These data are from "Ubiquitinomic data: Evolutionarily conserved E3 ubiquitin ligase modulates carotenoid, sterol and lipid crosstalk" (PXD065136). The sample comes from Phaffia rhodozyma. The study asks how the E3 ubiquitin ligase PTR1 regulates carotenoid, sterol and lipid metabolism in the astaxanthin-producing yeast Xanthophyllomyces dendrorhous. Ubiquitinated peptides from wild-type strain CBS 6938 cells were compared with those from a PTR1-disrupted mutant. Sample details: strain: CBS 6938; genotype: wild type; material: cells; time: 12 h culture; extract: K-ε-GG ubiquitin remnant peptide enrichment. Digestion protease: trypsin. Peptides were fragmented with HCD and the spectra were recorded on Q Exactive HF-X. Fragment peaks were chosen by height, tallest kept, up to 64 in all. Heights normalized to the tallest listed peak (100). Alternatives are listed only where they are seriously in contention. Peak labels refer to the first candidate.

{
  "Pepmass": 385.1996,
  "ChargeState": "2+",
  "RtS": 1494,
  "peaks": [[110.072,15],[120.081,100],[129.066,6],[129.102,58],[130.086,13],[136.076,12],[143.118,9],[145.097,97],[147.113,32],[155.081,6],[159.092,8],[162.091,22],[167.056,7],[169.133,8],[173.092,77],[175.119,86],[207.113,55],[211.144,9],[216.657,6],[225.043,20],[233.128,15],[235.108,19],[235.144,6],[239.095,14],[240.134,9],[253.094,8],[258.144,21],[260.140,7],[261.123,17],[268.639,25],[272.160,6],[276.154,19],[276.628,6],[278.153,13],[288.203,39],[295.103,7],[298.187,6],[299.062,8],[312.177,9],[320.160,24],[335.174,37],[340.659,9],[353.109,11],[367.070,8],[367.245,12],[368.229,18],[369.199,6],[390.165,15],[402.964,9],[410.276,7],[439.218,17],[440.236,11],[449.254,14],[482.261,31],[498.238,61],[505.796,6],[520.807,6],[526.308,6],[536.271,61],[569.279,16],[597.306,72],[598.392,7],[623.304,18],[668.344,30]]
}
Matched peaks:
m/z 147.113: y1 +K
m/z 278.153: y2 +M
m/z 335.174: y3 +G
m/z 498.238: y4 +Y
m/z 597.306: y5 +V
m/z 668.344: y6 +A
m/z 173.092: b2 +TA
m/z 272.160: b3 +V
m/z 129.102: y1-H2O
m/z 130.086: y1-NH3
m/z 261.123: y2-NH3
m/z 155.081: b2-H2O
m/z 145.097: a2
m/z 320.160: VYG internal
m/z 136.076: Y immonium
Proposed sequence: TAVYGMK (99%)
Formula: C34H56N8O10S; Calculated mass: 768.3840 Da; Share of listed intensity explained: 39%; Bonds covered: 6 of 6; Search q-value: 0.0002; From protein: Predicted NAD-dependent oxidoreductase (A0A0F7SL07); Protein positions: 147-153; Organism: Phaffia rhodozyma; Measured neutral mass: 768.385 Da; Residues whose order the peaks leave open: none